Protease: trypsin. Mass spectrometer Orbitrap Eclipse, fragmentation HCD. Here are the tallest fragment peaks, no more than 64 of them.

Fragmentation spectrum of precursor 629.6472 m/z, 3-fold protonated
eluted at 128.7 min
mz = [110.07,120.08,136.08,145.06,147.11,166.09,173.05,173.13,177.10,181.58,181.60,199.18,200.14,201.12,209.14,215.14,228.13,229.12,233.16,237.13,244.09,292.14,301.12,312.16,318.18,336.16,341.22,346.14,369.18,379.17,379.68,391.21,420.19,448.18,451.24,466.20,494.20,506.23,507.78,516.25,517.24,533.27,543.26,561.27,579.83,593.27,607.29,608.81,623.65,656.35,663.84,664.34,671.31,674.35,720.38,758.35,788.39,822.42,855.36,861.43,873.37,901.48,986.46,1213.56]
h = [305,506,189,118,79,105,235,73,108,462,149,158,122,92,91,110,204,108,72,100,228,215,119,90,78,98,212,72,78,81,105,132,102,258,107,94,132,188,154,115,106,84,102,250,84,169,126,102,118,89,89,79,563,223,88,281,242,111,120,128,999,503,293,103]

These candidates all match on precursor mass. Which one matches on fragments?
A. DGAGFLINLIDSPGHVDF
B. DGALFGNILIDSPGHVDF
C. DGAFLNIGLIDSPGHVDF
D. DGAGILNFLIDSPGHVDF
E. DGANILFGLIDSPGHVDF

A, that is, DGAGFLINLIDSPGHVDF. Matches (b and y ions) = 21 for A, 16 for B, 14 for C, 15 for D and 14 for E.

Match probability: 99%
Fragment assignments: 873.37: y8, 671.31: y6, 120.08: imm F, 901.48: b9, 110.07: imm H, 986.46: y9, 758.35: y7, 448.18: b5, 561.27: b6, 788.39: b8, 173.05: b2, 244.09: b3, 674.35: b7, 292.14: int PGH, 341.22: int LIN, 228.13: int IN, 506.23: int PGHVD, 391.21: int PGHV, 861.43: b17++, 607.29: y11++, 200.14: int IN-CO, 855.36: y8-H2O, 301.12: b4, 623.65: parent-H2O+++, 145.06: a2, 822.42: y15++, 229.12: int ID, 517.24: y4, 379.68: y7++, 166.09: y1, 420.19: a5, 543.26: b6-H2O, 237.13: int HV, 336.16: y6++, 201.12: int ID-CO, 209.14: int HV-CO, 656.35: b7-H2O, 663.84: y12++, 720.38: y13++, 533.27: a6, 379.17: int SPGH, 318.18: int GFL